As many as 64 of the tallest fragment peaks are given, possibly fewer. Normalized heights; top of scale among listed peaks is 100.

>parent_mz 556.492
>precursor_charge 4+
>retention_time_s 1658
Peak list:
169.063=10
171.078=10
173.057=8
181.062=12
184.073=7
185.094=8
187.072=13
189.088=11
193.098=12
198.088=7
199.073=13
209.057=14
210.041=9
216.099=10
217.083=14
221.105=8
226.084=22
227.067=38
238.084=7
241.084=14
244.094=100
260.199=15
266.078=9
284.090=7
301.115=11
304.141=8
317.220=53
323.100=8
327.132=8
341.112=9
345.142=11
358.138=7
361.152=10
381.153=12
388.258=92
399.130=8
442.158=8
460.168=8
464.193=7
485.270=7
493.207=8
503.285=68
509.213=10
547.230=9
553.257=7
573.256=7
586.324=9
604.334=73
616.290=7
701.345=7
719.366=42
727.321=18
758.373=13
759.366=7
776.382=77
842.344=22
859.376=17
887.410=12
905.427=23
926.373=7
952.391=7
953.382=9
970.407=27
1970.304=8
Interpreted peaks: 260.199: y2 +LK, 317.220: y3 +G, 388.258: y4 +A, 503.285: y5 +D, 604.334: y6 +T, 719.366: y7 +D, 776.382: y8 +G, 905.427: y9 +E, 244.094: b2 +DQ, 301.115: b3 +G, 358.138: b4 +G, 485.270: y5-H2O, 586.324: y6-H2O, 701.345: y7-H2O, 758.373: y8-H2O, 887.410: y9-H2O, 727.321: y13-NH3++, 226.084: b2-H2O, 227.067: b2-NH3, 284.090: b3-NH3, 341.112: b4-NH3, 216.099: a2, 169.063: internal EG-H2O, 173.057: internal GD, 187.072: internal EG, 189.088: internal DT-CO, 199.073: internal DT-H2O, 217.083: internal DT, 345.142: internal TDAG
Assignment: DQGGYTMH(cam)QDQEGDTDAGLK - unlikely, 30%; or DQGGYTM(cam)HQDQEGDTDAGLK - unlikely, 25%; or DQGGYTMHQD(cam)QEGDTDAGLK - unlikely, 15%
Too few site-determining ions to place the modification firmly.
Observed mass: 2221.939 Da

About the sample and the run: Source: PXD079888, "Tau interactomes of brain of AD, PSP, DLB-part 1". This one is from Homo sapiens. Experimental condition: material: postmortem brain; clinical group: progressive supranuclear palsy; treatment: pull-down with T18 anti-misfolded tau antibody. The peptides result from digestion with trypsin. These are HCD spectra acquired on Q Exactive.